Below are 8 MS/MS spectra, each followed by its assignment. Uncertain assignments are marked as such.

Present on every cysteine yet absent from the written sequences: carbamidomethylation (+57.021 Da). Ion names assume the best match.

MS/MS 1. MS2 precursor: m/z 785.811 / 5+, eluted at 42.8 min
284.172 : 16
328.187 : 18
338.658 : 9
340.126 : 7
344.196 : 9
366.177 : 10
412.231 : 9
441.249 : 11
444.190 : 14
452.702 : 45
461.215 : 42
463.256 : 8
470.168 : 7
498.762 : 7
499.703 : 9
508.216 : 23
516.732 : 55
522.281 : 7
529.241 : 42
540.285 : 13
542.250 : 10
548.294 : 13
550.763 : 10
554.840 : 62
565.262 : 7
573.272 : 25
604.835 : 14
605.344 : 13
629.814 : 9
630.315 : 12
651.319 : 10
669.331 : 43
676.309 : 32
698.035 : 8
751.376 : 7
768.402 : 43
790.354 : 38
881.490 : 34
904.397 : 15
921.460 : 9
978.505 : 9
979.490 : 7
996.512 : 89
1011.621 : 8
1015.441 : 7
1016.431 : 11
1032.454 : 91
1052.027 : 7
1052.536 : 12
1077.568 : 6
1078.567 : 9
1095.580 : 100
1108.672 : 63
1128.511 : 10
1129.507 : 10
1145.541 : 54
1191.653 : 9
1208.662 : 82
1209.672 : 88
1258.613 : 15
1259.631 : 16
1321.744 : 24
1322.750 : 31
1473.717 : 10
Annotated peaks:
1032.454,b8
516.732,b8^2
1145.541,b9
452.702,b7^2
529.241,b4
790.354,b6
676.309,b5
573.272,b9^2
508.216,b8-NH3^2
328.187,int(IVD)
1258.613,b10
904.397,b7
444.190,b7-NH3^2
630.315,b10^2+i
366.177,b3
1129.507,b9-NH3+i
1128.511,b9-NH3
338.658,b5^2
629.814,b10^2
522.281,int(QQHK)
Leading candidate: HIDYFNNQIIVDLVEQQHKGIIAILDDACMNVGK via the M+1 peak (0.85)
PTMs: only the fixed ones
Formula: C173H275N47O53S2
Precursor neutral mass: 3924.019 Da (M+1 peak)

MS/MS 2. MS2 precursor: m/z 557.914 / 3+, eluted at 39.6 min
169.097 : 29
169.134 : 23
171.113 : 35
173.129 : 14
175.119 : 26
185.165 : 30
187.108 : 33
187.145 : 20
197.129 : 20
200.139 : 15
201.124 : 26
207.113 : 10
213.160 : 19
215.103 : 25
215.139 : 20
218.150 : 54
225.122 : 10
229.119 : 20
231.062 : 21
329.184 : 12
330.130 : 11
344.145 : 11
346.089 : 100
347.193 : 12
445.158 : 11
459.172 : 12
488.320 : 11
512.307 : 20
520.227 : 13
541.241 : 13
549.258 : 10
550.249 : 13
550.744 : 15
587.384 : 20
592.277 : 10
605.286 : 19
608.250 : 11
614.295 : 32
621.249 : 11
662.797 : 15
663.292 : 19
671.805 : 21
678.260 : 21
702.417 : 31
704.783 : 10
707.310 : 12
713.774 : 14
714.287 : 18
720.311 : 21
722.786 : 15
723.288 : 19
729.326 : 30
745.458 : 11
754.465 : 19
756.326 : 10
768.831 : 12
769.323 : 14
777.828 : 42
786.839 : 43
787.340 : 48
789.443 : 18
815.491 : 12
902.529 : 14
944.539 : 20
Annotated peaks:
346.089,int(DDD)
218.150,y2
787.340,y14^2+i
786.839,y14^2
777.828,y14-H2O^2
187.108,a2
614.295,y11^2
729.326,y13^2
201.124,y2-NH3
215.103,b2
671.805,y12^2
720.311,y13-H2O^2
605.286,y11-H2O^2
663.292,y12-NH3^2
200.139,y2-H2O
662.797,y12-H2O^2
329.184,y3-H2O
459.172,int(DDDL)
347.193,y3
344.145,int(DDL)
330.130,b3
445.158,b4
Leading candidate: VDDDLGTIESLEEAK, carrying a calcium ion in place of two protons (+37.947 Da) at an undetermined site (0.90)
Precursor neutral mass: 1670.720 Da

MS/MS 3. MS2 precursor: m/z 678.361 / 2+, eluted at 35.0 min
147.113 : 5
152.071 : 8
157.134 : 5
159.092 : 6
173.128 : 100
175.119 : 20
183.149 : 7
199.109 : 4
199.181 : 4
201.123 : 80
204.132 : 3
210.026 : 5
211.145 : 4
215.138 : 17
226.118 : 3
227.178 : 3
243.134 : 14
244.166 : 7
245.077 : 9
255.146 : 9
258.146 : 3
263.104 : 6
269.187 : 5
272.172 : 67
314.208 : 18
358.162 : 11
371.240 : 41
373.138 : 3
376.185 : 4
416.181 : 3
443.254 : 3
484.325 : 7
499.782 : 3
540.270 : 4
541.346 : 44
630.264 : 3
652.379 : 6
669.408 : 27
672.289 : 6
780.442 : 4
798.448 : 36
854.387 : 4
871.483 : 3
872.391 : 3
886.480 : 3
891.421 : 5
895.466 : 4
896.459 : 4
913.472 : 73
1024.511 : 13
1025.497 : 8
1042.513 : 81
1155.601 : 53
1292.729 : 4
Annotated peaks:
173.128,a2
1042.513,y9
201.123,b2
913.472,y8
272.172,y2
1155.601,y10
541.346,y5
371.240,y3
798.448,y7
669.408,y6
175.119,y1
314.208,b3
215.138,int(LE-CO)
243.134,int(LE)
1024.511,y9-H2O
358.162,int(LED)
245.077,int(ED)
255.146,y2-NH3
1025.497,y9-NH3
484.325,y4
652.379,y6-NH3
540.270,b5-H2O
780.442,y7-H2O
895.466,y8-H2O
854.387,b8-H2O
373.138,int(DEQ)
443.254,b4
Leading candidate: SLLEDEQGIVPR (0.99)
PTMs: none
Formula: C58H98N16O21
Precursor neutral mass: 1354.707 Da

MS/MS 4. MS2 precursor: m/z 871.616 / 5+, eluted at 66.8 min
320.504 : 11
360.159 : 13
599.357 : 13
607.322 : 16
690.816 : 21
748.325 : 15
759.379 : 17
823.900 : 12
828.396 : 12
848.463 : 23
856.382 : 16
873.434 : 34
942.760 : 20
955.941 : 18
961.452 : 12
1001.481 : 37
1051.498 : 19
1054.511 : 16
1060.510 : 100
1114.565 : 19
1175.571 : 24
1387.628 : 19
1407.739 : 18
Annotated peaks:
1060.510,y18^2
1001.481,y8
873.434,y7
690.816,y11^2
1114.565,y9
1051.498,y18-H2O^2
759.379,y6
607.322,y10^2
856.382,y7-NH3
748.325,y12^2
599.357,y5
823.900,b14^2
Leading candidate: FLGPEIFFHPEFANPDFTQPISEVVDEVIQNCPIDVR with a calcium ion in place of two protons (+37.947 Da) (unlocalised) (0.40)
Precursor neutral mass: 4353.044 Da

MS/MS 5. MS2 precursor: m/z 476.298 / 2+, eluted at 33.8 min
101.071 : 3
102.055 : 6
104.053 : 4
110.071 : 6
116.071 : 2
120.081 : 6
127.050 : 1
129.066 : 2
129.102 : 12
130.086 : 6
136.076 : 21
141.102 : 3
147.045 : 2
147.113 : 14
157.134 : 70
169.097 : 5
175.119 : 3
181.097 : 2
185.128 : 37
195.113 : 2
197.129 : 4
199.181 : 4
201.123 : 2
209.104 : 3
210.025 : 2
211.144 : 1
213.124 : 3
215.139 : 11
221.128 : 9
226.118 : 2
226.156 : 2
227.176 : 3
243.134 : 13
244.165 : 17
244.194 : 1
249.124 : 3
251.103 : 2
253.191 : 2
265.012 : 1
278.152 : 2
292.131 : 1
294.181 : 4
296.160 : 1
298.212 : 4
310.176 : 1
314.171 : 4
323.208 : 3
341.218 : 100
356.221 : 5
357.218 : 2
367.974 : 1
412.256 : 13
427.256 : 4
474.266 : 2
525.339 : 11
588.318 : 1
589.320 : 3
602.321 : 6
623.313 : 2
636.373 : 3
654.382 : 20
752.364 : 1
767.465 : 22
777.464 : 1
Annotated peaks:
341.218,y3
157.134,a2
185.128,b2
767.465,y7
654.382,y6
244.165,y2
147.113,y1
412.256,y4
243.134,int(LE)
129.102,y1-H2O
215.139,int(LE-CO)
525.339,y5
130.086,y1-NH3
102.055,immonium E
169.097,int(AP)
199.181,int(LL-CO)
298.212,b3
427.256,b4
314.171,int(ELA)
141.102,int(AP-CO)
227.176,int(LL)
636.373,y6-H2O
323.208,y3-H2O
195.113,int(PP)
226.156,y2-H2O
296.160,int(ELA-H2O)
Leading candidate: ALLELAPPK (0.99)
PTMs: none
Formula: C45H78N10O12
Precursor neutral mass: 950.581 Da

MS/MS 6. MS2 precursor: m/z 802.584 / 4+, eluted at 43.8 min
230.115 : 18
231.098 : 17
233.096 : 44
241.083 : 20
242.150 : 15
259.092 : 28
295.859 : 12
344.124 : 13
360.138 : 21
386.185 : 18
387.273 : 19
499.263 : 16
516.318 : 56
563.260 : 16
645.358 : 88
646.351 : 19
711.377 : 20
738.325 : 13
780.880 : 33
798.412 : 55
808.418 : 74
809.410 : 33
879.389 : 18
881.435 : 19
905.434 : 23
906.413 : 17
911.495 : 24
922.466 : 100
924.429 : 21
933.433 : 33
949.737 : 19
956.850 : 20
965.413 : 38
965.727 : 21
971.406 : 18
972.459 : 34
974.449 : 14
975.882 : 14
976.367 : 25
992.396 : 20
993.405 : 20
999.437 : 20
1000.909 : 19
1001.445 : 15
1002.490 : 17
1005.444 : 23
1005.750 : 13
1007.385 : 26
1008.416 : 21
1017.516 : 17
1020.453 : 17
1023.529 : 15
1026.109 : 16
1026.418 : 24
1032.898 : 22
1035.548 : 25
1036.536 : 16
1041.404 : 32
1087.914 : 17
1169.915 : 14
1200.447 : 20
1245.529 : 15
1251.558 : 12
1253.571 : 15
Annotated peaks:
922.466,y7
645.358,y5
808.418,y6
516.318,y4
233.096,b2
1035.548,y8
905.434,y7-NH3
360.138,int(TEE)
992.396,y17-NH3^2
1200.447,b21^2
1000.909,y17^2
387.273,y3
1026.109,y26^3
738.325,y19^3
344.124,b3-H2O
Leading candidate: MTEEEVEM(+15.99)LVAGHEDSNGCINYEELVR and a calcium ion in place of two protons (+37.947 Da), position not fixed by the fragments (0.40)
Precursor neutral mass: 3206.307 Da

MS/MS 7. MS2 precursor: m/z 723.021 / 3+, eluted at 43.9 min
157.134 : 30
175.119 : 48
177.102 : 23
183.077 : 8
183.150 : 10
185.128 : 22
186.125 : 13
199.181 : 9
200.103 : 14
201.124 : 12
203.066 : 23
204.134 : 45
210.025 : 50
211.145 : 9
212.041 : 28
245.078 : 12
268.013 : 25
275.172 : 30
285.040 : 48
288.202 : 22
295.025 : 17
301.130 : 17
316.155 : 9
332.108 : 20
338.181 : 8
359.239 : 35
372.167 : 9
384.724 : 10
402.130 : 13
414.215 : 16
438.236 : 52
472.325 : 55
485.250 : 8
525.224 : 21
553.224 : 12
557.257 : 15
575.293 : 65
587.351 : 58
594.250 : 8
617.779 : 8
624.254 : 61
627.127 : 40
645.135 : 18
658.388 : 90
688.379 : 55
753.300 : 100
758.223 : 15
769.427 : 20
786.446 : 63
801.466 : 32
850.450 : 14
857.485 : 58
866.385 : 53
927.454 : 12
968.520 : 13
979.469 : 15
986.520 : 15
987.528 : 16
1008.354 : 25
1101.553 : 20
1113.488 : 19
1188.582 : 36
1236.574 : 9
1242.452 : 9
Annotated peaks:
753.300,b7
658.388,y6
786.446,y7
624.254,b6
587.351,y5
857.485,y8
472.325,y4
866.385,b8
175.119,y1
1188.582,y11
359.239,y3
157.134,a2
203.066,int(SD)
185.128,b2
288.202,y2
525.224,a5
332.108,int(SDE)
769.427,y7-NH3
1101.553,y10
987.528,y9+i
979.469,b9
986.520,y9
200.103,int(AQ)
968.520,y9-H2O
553.224,b5
201.124,int(IS)
245.078,int(DE)
384.724,y7-H2O^2
485.250,y9-NH3^2
Leading candidate: IAQSEAELISDEAQADLALR + an aluminium ion in place of three protons (+23.958 Da) (site open) (0.90)
Precursor neutral mass: 2166.041 Da

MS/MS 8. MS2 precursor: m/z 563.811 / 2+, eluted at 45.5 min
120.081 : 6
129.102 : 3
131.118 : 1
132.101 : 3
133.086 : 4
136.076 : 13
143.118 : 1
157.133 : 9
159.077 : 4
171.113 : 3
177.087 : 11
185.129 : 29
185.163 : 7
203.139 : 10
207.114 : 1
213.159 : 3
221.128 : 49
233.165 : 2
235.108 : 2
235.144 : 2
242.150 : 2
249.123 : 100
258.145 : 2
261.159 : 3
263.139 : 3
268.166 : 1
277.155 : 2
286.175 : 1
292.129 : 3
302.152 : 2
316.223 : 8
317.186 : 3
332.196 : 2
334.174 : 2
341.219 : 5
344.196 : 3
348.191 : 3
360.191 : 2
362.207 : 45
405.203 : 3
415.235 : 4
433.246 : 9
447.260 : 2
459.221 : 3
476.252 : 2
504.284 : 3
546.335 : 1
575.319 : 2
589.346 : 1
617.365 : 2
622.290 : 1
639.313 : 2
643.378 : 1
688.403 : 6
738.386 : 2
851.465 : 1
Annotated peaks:
136.076,immonium Y
177.087,y2
185.163,a2
688.403,b6
341.219,b3
159.077,y2-H2O
504.284,b4
213.159,b2
617.365,b5
258.145,y3-H2O
851.465,b7
Leading candidate: VIQYLAYVAS (0.90)
PTMs: none
Formula: C54H83N11O15
Precursor neutral mass: 1125.607 Da

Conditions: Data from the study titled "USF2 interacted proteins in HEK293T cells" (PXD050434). Sample species: Homo sapiens. USF2 was identified as a repressor of lysosomal genes, and this study seeks its co-repressor complex. GFP-tagged USF2 was overexpressed in HEK293T cells and pulled down with GFP-Trap beads, and the co-purified proteins were identified by LC-MS/MS. Conditions of this sample: strain: HEK293T; material: cells; genotype: overexpression of GFP-USF2; treatment: GFP-Trap pull-down (bait GFP-USF2); extract: GFP-Trap eluate. Proteolysis was carried out with trypsin. Mass spectrometer: Orbitrap Exploris 240. Fragmentation method: HCD.